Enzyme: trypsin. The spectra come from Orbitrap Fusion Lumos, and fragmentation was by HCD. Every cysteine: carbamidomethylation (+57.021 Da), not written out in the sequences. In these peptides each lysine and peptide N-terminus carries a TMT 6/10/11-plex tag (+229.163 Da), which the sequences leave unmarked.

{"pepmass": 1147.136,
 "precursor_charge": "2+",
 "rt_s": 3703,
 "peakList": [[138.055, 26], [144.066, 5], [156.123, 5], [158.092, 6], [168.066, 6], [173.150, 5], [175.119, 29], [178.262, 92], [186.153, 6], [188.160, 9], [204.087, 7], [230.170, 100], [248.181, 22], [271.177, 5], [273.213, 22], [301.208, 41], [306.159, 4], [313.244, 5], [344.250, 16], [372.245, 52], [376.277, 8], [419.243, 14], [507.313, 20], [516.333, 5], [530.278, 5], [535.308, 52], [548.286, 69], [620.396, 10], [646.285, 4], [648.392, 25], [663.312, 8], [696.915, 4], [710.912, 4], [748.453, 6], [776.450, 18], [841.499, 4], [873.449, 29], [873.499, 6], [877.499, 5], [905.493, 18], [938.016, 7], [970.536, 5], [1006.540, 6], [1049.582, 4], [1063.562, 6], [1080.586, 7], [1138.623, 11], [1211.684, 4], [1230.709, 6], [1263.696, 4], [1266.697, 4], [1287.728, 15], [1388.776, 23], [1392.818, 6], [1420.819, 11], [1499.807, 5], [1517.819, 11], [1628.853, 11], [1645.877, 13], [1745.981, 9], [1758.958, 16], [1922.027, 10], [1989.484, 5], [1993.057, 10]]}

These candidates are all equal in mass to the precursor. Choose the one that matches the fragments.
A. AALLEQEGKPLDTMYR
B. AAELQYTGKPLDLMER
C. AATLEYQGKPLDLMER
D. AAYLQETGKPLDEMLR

D

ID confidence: high, 99%
Ions assigned:
158.09,y1-NH3+
175.12,y1+
230.17,whole tag
271.18,y2-NH3+
273.21,a1+
301.21,b1+
344.25,a2+
372.25,b2+
419.24,y3+
507.31,a3+
516.33,internal TGK
530.28,y4-H2O+
535.31,b3+
548.29,y4+
620.40,a4+
646.29,y5-NH3+
648.39,b4+
663.31,y5+
710.91,b9++
748.45,a5+
776.45,b5+
873.45,y7+
873.50,b12++
877.50,a6+
905.49,b6+
938.02,b13++
1006.54,b7+
1063.56,b8+
1138.62,p-NH3++
1230.71,y8+
1287.73,y9+
1388.78,y10+
1392.82,a9+
1420.82,b9+
1499.81,y11-H2O+
1517.82,y11+
1628.85,y12-NH3+
1645.88,y12+
1745.98,b12+
1758.96,y13+
1922.03,y14+
1993.06,y15+